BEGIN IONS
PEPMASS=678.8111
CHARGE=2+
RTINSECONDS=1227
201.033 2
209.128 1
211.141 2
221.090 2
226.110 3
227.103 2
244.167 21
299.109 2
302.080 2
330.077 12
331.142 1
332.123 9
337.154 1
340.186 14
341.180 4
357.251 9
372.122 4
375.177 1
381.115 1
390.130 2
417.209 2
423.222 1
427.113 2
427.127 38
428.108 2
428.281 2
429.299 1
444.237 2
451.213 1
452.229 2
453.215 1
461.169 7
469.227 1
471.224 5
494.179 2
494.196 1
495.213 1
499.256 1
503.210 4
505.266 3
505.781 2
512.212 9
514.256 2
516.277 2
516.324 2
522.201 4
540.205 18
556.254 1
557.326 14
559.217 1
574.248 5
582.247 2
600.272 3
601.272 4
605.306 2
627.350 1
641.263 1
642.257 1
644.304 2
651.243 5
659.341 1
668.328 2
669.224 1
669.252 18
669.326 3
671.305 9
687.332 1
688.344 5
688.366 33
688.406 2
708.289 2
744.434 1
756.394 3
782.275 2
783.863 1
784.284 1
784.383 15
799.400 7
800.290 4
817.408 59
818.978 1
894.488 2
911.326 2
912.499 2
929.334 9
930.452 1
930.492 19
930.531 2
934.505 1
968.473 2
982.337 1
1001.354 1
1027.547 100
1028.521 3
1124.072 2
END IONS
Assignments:
b2 201.033
internal PL 211.141
internal EP 227.103
y2 244.167
a3 302.080
b3 330.077
internal EPL 340.186
y3 357.251
internal EME-H2O 372.122
internal EME 390.130
b4 427.127
y4 428.281
internal EMEA 461.169
internal EPLE 469.227
internal PLEM 471.224
y9-H2O²⁺ 505.266
a5 512.212
b5-H2O 522.201
b5 540.205
y5 557.326
b6-H2O 651.243
b6 669.252
internal PLEMEA 671.305
y6 688.366
b7-H2O 782.275
y7-H2O 799.400
b7 800.290
y7 817.408
b8-H2O 911.326
b8 929.334
y8 930.492
y9 1027.547
Best match: C[+39.9949]GEPLEMEALPK (confidence 70%)

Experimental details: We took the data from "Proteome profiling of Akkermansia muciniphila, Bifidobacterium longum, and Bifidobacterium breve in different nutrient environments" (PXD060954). In terms of species, the sample is from Akkermansia muciniphila ATCC BAA-835. The sample: strain: ATCC BAA-835; treatment: monoculture; medium: BHI base medium; material: cell pellet; time: 24 h. Protein cleavage by trypsin. MS/MS acquired on timsTOF Pro.